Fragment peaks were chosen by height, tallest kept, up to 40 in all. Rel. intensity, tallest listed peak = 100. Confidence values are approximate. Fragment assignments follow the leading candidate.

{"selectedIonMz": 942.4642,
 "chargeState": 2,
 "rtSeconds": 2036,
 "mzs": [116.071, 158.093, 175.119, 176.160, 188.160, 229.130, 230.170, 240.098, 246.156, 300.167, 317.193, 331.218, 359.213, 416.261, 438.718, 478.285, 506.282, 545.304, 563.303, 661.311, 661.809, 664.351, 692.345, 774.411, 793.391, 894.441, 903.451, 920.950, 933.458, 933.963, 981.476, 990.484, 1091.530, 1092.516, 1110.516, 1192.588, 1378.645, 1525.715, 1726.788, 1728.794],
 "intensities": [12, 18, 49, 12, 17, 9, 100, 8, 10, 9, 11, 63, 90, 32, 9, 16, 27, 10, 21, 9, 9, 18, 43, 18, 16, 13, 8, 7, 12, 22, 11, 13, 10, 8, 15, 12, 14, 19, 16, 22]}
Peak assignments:
158.093 y1-NH3
175.119 y1
229.130 y2-NH3
230.170 intact tag
246.156 y2
300.167 y3-NH3
317.193 y3
331.218 a1
359.213 b1
416.261 y4
478.285 a2
506.282 b2
545.304 y5
563.303 b3
661.311 y12^2
661.809 y12^2 isotope
664.351 a4
692.345 b4
774.411 y7
793.391 b5
894.441 b6
903.451 y8
933.458 prec-H2O^2
933.963 prec-H2O^2 isotope
981.476 b7
990.484 y9
1091.530 y10
1110.516 b8
1192.588 y11
1378.645 y13
1525.715 y14
Best match: (+229.16)-EFGETTSEQTEVAAR, 99%
Formula: C76[13C]4H127N20[15N]O31
Theoretical neutral mass: 1882.9111 Da
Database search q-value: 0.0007
Protein: Supervillin (Svil, Q8K4L3)
Stretches of unproven order: Q9-T10

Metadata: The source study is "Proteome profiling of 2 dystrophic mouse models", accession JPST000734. Organism: Mus musculus. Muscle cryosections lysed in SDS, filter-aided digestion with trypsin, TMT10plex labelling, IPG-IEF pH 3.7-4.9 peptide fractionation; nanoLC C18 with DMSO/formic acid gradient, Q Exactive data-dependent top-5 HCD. The protease here was trypsin. Spectra were acquired by HCD fragmentation; the instrument was Q Exactive.